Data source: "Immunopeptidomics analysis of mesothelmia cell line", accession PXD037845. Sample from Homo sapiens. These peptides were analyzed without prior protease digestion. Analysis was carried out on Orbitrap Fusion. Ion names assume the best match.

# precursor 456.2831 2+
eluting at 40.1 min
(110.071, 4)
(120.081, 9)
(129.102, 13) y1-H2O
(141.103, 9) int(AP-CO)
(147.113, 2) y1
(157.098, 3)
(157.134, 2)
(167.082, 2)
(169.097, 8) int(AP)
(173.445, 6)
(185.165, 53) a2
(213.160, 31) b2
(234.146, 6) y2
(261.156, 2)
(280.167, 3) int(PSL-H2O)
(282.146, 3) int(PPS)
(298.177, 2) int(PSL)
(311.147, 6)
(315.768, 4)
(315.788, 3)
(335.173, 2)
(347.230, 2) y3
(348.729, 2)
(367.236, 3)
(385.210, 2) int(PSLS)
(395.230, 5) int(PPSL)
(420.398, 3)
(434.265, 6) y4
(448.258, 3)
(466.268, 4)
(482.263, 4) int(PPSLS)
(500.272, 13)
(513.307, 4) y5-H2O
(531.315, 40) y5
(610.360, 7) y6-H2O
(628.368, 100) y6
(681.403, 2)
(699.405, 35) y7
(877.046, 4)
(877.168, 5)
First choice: VLAPPSLSK 99%
Formula: C42H74N10O12
Error: +3.2 ppm
Intensity explained: 80%
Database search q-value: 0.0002
Stretches of unproven order: V1-L2